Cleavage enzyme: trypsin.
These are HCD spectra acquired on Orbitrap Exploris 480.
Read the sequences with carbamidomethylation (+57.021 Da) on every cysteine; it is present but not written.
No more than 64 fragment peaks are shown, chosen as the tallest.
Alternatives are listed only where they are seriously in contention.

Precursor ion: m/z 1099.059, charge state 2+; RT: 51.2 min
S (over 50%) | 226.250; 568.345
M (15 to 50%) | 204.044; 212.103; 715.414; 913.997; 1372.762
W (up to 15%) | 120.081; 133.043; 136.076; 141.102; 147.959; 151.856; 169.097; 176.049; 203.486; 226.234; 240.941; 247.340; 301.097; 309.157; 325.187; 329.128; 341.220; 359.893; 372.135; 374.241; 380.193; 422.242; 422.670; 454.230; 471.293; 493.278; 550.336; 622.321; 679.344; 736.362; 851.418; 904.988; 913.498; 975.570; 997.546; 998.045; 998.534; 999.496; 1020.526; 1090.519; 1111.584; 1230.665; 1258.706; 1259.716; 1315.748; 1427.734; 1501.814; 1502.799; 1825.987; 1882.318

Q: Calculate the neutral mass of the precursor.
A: 2196.103 Da = 2 × (m/z − 1.00728).

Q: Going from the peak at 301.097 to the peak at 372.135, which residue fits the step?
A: The peaks are 71.038 apart, matching alanine (A) with residue mass 71.037.

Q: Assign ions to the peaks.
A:
  120.081 immonium F
  133.043 immonium C(cam)
  141.102 internal PA-CO
  169.097 internal PA
  176.049 a_1
  204.044 b_1
  212.103 internal PN
  301.097 b_2
  309.157 internal PPN
  325.187 internal PNL
  372.135 b_3
  374.241 y_3
  380.193 internal PAPN
  422.242 internal PPNI
  454.230 internal PNLE
  471.293 y_4
  493.278 internal PAPNL
  568.345 y_5
  622.321 internal PAPNLE
  715.414 y_6
  904.988 y_17-NH3^2
  913.498 y_17^2
  913.997 y_17^2 iso1
  975.570 y_8
  997.546 y_19^2
  998.045 y_19^2 iso1
  1315.748 y_12
  1372.762 y_13
  1501.814 y_14
  1825.987 y_17

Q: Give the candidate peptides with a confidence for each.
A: (carb)-CPAPNLEGGPSVFIFPPNIK
Chance of being right: 90%